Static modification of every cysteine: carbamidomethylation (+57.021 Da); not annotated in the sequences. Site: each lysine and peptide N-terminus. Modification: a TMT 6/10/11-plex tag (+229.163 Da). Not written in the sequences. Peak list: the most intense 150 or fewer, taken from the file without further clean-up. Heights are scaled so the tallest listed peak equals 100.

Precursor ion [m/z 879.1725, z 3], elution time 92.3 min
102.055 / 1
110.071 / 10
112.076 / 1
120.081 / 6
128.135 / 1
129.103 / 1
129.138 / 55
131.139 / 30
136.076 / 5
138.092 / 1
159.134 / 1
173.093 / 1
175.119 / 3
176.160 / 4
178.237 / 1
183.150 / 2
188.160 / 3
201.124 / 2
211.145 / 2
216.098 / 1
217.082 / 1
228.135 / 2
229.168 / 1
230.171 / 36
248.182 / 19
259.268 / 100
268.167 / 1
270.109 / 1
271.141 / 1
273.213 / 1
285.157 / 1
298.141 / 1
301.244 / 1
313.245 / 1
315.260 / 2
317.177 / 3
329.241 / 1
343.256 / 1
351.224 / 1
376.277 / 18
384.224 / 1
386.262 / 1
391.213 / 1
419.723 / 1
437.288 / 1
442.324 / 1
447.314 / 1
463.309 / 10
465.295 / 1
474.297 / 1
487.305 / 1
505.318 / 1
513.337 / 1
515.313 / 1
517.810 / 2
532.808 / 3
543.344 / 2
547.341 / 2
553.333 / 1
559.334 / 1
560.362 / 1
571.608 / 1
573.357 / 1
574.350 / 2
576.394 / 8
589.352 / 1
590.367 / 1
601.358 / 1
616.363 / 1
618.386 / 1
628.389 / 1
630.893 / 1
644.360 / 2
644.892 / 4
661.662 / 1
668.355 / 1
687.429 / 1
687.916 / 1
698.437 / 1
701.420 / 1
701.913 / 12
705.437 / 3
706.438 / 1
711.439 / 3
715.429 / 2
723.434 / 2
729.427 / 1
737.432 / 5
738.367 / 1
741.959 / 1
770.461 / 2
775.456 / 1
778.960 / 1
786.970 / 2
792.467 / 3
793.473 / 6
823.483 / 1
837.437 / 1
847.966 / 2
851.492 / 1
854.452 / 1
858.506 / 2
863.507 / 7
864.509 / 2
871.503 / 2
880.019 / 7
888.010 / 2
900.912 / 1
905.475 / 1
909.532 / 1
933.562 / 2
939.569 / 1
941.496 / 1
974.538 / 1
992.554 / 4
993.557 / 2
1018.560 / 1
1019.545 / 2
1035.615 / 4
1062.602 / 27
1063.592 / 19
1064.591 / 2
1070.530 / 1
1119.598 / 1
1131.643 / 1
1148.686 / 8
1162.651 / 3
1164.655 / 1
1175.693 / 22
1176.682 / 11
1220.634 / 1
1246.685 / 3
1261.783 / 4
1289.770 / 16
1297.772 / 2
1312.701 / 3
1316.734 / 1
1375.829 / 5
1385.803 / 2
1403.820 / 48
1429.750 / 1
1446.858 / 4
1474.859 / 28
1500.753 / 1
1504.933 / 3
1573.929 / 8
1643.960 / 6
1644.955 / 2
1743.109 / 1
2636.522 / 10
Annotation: 102.06 immonium E, 128.14 reporter ion, 129.14 reporter ion, 131.14 reporter ion, 230.17 whole tag, 285.16 internal NAV, 376.28 y1, 463.31 y2, 573.36 internal NKT, 576.39 y3, 644.89 b7(2+), 687.43 y4-H2O, 701.91 b8(2+), 705.44 y4, 706.44 y4 M+1, 737.43 b9(2+), 786.97 b10(2+), 792.47 y5, 863.51 y6, 864.51 y6 M+1, 933.56 b4, 974.54 y7-H2O, 992.55 y7, 993.56 y7 M+1, 1062.60 b5, 1063.59 y8, 1064.59 y8 M+1, 1162.65 y9, 1175.69 b6, 1385.80 b8-NH3, 1643.96 b11, 1644.96 b11 M+1
Candidate: MNKTELINAVAEASELSK, 0.99
Molecular formula: C106[13C]12H202N25[15N]3O36S
Theoretical neutral mass: 2634.4871 Da
Precursor mass error: +3.3 ppm
Species: Bacillus subtilis

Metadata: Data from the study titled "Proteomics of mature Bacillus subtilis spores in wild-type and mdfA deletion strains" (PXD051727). Species: Bacillus subtilis PY79. The sample: strain: PY79; material: mature spores; extract: high pH reversed-phase peptide fraction; fraction: 6. Proteolytic enzyme: trypsin. Data were collected on Orbitrap Fusion.